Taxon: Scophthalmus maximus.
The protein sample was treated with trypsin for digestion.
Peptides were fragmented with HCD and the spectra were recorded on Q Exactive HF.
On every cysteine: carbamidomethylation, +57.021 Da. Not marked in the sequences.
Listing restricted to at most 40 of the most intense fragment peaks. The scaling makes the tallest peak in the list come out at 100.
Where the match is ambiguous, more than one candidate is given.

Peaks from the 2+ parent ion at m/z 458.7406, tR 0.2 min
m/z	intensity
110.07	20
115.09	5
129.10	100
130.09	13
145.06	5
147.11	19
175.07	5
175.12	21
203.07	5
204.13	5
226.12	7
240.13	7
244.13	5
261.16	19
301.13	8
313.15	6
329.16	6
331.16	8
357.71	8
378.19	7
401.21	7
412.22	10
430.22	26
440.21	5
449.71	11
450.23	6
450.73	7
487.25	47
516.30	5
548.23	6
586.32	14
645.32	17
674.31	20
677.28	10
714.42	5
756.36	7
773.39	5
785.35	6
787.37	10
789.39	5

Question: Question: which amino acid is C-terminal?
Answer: The residue is lysine (K).

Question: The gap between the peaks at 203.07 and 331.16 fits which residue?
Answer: The distance between the peaks is 128.09, which fits the residue mass of lysine (K), 128.09.

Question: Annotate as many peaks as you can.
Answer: 129.10 = y1-18; 130.09 = y1-17; 147.11 = y1; 175.07 = a2; 203.07 = b2; 244.13 = y4^2+; 261.16 = y2; 313.15 = b3-18; 331.16 = b3; 357.71 = y6^2+; 412.22 = b4-18; 450.23 = parent-17^2+; 450.73 = parent-17^2+ iso1; 487.25 = y4; 586.32 = y5; 714.42 = y6

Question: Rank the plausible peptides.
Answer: SDKVPENK (very strong, 99%)